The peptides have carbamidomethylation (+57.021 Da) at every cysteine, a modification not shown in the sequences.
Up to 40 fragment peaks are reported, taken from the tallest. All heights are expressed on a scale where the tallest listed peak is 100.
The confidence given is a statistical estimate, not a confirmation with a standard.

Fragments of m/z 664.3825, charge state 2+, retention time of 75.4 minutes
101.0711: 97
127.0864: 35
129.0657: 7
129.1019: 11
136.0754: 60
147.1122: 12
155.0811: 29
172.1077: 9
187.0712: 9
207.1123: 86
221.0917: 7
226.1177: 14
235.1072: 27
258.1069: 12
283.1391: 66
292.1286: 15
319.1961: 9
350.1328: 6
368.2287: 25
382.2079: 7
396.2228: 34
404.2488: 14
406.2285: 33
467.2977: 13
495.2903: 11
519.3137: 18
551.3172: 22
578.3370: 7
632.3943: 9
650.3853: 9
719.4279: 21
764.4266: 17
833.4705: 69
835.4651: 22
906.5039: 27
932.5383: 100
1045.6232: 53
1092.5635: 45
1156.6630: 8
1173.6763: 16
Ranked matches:
1. GPQIVNSIISTAK (confidence 99%)
Modifications: none
Chemical formula: C58H102N16O19
Explained intensity: 63%
Bond coverage: 10 of 12
Fragment matches: imm. Q at 101.0711; a2 at 127.0864; y1-18 at 129.1019; y1 at 147.1122; b2 at 155.0811; internal PQ at 226.1177; b3 at 283.1391; y3 at 319.1961; a4 at 368.2287; b4 at 396.2228; y4 at 406.2285; a5 at 467.2977; b5 at 495.2903; y5 at 519.3137; y11-18(2+) at 578.3370; y6 at 632.3943; y7 at 719.4279; y8 at 833.4705; y9 at 932.5383; y10 at 1045.6232; y11-17 at 1156.6630; y11 at 1173.6763

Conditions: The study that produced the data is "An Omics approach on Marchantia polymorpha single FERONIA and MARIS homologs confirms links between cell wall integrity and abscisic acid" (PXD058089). Sample: Marchantia polymorpha. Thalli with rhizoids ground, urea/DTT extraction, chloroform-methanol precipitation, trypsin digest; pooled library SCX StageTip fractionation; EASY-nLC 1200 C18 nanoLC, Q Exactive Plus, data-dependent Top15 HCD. Digestion: trypsin. MS2 spectra: HCD, acquired on Q Exactive Plus.